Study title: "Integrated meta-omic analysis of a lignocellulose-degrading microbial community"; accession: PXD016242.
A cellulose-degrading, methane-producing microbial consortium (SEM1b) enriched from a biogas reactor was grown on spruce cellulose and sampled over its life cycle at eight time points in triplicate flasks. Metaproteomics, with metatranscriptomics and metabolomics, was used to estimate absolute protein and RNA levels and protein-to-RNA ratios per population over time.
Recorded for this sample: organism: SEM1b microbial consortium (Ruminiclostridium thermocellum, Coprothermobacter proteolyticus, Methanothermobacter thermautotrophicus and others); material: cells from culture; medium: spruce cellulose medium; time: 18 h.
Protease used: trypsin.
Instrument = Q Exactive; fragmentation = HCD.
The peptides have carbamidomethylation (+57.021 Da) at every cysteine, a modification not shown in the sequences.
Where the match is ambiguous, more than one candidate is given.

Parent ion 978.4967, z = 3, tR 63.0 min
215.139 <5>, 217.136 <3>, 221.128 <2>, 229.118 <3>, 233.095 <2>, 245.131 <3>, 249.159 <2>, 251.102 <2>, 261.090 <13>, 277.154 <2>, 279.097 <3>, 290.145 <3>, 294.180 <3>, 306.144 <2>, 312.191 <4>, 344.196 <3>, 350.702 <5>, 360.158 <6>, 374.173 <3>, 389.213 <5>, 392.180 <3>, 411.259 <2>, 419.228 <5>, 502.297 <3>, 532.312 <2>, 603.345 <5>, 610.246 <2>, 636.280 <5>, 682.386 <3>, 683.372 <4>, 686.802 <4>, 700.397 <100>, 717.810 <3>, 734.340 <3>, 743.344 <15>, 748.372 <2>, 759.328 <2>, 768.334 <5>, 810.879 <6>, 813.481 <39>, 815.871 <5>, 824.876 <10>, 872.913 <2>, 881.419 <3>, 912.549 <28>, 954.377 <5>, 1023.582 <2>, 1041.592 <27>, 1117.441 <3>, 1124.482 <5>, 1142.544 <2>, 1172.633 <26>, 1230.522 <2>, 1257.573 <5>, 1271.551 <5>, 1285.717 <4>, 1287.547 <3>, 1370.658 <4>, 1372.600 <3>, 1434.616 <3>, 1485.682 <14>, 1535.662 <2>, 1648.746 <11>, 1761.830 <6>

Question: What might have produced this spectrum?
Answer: LTFGIENTHEDIDYLMEVLPTIVDR [99%]

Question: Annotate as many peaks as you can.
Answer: 290.145 y2 | 389.213 y3 | 502.297 y4 | 603.345 y5 | 700.397 y6 | 350.702 y6^2 | 813.481 y7 | 912.549 y8 | 1041.592 y9 | 1172.633 y10 | 1285.717 y11 | 215.139 b2 | 419.228 b4 | 532.312 b5 | 1142.544 b10 | 1257.573 b11 | 1370.658 b12 | 1485.682 b13 | 743.344 b13^2 | 1648.746 b14 | 824.876 b14^2 | 1761.830 b15 | 881.419 b15^2 | 682.386 y6-18 | 683.372 y6-17 | 1023.582 y9-18 | 344.196 b3-18 | 734.340 b13-18^2 | 815.871 b14-18^2 | 872.913 b15-17^2 | 217.136 int LM-28 | 229.118 int DI | 233.095 int ME-28 | 245.131 int LM | 249.159 int YL-28 | 251.102 int DY-28 | 261.090 int ME | 277.154 int YL | 279.097 int DY | 294.180 int LPT-18 | 306.144 int TFG | 312.191 int LPT | 360.158 int MEV | 374.173 int LME | 392.180 int IDY | 411.259 int VLPT